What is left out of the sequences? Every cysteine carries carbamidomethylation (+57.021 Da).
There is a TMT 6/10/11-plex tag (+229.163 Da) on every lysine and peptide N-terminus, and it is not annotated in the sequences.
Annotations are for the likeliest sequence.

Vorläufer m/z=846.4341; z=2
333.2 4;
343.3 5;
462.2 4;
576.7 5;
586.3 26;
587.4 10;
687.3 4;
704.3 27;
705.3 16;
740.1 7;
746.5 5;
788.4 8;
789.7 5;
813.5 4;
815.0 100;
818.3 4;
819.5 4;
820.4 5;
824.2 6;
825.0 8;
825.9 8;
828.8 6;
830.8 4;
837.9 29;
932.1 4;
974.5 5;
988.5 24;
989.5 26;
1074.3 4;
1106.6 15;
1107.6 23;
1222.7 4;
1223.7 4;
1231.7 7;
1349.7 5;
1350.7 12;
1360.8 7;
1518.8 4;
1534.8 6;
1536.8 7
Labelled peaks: [(333.2, "y3+"), (462.2, "y4+"), (704.3, "y6+"), (1106.6, "y10+"), (1349.7, "y13+"), (343.3, "b1+"), (586.3, "b4+"), (988.5, "b8+"), (746.5, "a6+"), (587.4, "b4+ isotope")]
Interpretation: LGADTSVDLEETGR, probability 99%
PTMs: only the fixed ones
Formula: C67[13C]4H119N18[15N]O28
Theoretical neutral mass: 1690.8576 Da
Stretches of unproven order: G2-D4, T5-D8, L9-E10, T12-R14

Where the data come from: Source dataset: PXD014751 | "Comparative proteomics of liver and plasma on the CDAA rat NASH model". The sample derives from Rattus norvegicus. Protease used: trypsin. Mass spectrometer Orbitrap Fusion Lumos, fragmentation CID. Low-resolution MS/MS; allow 0.5 m/z on fragment masses.